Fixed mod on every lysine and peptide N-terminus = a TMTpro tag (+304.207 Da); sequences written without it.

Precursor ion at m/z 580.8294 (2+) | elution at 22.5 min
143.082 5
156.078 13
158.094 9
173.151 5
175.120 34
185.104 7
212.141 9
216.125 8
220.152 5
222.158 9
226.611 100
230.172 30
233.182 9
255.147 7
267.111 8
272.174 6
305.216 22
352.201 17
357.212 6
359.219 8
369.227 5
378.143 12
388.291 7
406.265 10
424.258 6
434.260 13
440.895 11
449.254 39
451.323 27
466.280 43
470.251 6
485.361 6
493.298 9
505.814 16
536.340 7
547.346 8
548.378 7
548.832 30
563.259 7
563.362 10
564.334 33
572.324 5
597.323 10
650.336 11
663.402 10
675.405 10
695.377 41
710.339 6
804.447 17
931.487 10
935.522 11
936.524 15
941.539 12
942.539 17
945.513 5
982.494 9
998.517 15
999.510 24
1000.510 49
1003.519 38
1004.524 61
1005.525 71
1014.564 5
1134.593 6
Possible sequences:
  STAMPPPR (secure, 99%)
Chemical formula: C44[13C]7H86N12[15N]2O14S; Monoisotopic mass: 1159.6344 Da; Backbone bonds with an ion: 6 of 7; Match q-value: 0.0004; Order not shown by the fragments: S1-T2
Annotated peaks: y1-NH3 (158.09); y1 (175.12); y2-NH3 (255.15); y2 (272.17); tag ion (305.22); y3-NH3 (352.20); y3 (369.23); y4-NH3 (449.25); y4 (466.28); b2 (493.30); a3 (536.34); b3 (564.33); y5 (597.32); b4 (695.38)

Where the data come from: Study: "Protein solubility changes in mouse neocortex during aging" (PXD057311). Sample: Mus musculus. Recorded for this sample: run type: fraction series; material: neocortex; fraction: basic pH fraction 54. Protein digestion was performed with trypsin. Instrument and fragmentation method: Orbitrap Exploris 480, HCD.